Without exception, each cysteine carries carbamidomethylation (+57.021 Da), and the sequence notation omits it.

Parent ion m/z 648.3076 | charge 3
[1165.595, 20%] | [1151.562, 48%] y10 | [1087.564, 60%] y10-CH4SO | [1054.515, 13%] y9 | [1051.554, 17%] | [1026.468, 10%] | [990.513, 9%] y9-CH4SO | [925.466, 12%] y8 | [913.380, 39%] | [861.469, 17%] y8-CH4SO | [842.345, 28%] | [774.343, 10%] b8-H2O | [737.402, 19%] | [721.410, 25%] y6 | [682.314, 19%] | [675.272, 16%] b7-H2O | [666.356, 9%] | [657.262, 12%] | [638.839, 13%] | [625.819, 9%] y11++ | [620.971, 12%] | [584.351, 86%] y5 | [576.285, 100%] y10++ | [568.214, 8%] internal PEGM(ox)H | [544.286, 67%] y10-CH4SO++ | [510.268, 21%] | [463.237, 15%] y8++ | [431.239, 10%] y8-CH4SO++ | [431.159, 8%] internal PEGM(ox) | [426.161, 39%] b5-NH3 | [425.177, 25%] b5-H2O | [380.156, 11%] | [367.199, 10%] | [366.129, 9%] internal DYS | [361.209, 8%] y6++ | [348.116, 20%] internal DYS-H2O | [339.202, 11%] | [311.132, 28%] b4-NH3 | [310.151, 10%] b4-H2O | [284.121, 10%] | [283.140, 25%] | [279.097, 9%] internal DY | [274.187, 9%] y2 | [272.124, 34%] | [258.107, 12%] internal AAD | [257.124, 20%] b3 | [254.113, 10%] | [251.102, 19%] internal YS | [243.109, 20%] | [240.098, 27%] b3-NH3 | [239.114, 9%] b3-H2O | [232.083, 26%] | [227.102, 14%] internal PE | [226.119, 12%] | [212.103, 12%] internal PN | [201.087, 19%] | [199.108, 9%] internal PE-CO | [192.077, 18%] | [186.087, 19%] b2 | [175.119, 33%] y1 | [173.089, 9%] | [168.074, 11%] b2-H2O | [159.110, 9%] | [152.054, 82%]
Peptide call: QGAADYSVPEGM(ox)HPNVVR 99%
Modifications: oxidation on M12 | Theoretical neutral mass: 1941.9003 Da | Mass error: +0.3 ppm | Protein: Xanthine dehydrogenase family protein, large subunit (SPOA0414, Q5LKG7) | Taxon: Ruegeria pomeroyi | Observed mass: 1941.901 Da | Order not fixed by the main ion series: Q1-G2, A4-S7, G11-M12, P14-V16
Likely co-fragmented peptide: EAALACGDGPIHS [z=2] - b2 201.087, y2 243.109, b3 272.124, y5 510.268, y7 682.314, y8 842.345, y9 913.380, y10 1026.468

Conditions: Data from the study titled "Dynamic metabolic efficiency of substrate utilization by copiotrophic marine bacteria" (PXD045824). Species listed for the study: Alteromonas macleodii and Ruegeria pomeroyi DSS-3. The sample: strain: DSS-3; material: cells; medium: glucose + acetate. Proteins were subjected to digestion with trypsin. Spectrometer: Orbitrap Fusion.